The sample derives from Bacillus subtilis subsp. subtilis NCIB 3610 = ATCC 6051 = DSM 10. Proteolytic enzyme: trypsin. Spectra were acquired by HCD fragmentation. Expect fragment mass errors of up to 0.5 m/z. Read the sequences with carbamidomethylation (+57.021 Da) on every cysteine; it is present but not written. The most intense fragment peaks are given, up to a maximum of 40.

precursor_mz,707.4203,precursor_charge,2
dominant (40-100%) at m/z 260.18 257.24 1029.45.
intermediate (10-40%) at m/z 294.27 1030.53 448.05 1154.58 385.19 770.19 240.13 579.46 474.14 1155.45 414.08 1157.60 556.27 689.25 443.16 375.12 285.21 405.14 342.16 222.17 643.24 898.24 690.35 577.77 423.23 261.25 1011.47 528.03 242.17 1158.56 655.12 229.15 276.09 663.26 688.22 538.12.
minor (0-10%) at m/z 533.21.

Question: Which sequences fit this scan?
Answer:
1. KKKPEDTIVDIK (high)

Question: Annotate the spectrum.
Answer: 260.18 [y2] | 375.12 [y3] | 474.14 [y4] | 688.22 [y6] | 1029.45 [y9] | 1157.60 [y10] | 579.46 [y10++] | 643.24 [y11++] | 257.24 [b2] | 385.19 [b3] | 1154.58 [b10] | 577.77 [b10++] | 242.17 [y2-H2O] | 1011.47 [y9-H2O] | 240.13 [b2-NH3] | 229.15 [a2] | 1030.53 [y9 13C] | 1155.45 [b10 13C] | 1158.56 [y10 13C]

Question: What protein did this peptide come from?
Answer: Protein AroA(G) (aroA, P39912), residues 99 to 110.